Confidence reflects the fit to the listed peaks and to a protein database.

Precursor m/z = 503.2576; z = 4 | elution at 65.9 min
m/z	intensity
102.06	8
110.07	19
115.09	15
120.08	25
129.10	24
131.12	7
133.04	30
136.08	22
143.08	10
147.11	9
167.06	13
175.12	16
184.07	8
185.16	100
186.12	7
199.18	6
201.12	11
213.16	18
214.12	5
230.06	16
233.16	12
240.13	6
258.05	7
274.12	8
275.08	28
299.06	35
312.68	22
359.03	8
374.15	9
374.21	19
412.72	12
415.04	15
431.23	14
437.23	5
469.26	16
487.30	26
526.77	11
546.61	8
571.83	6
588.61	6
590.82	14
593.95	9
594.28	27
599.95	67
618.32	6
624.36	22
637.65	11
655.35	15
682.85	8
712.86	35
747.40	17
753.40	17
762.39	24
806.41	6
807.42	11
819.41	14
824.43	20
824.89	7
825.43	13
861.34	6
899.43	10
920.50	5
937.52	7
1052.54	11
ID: VIC[+57.0215]NVDEKDIAEHLQAR (0.99)
Chemical formula: C84H140N26O29S
Measured neutral mass: 2009.001 Da
Labelled peaks:
102.06: E immonium
110.07: H immonium
133.04: C(cam) immonium
175.12: y1
185.16: a2
186.12: int(NV-CO)
213.16: b2
214.12: int(NV)
274.12: int(IC[+57.0215])
275.08: int(C[+57.0215]N)
312.68: y5²⁺
374.15: int(C[+57.0215]NV)
374.21: y3
412.72: y7²⁺
437.23: y11³⁺
469.26: y8²⁺
487.30: y4
526.77: y9²⁺
546.61: y14³⁺
590.82: y10²⁺
599.95: y15³⁺
624.36: y5
637.65: y16³⁺
655.35: y11²⁺
712.86: y12²⁺
753.40: y6
762.39: y13²⁺
807.42: y7-NH3
819.41: y14²⁺
824.43: y7
899.43: y15²⁺
920.50: y8-NH3
937.52: y8
1052.54: y9

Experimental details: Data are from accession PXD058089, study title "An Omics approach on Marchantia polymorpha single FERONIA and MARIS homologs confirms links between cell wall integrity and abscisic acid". Sampled organism(s): Marchantia polymorpha. Experimental condition: run type: fraction series; material: thallus with rhizoids; pooled conditions: Tak-1, Tak-2, Mpfer-1, Mpmri-1; extract: strong cation exchange fractionation; fraction: SCX fraction 8. Digested with trypsin. Precursors were fragmented using HCD; instrument: Q Exactive Plus.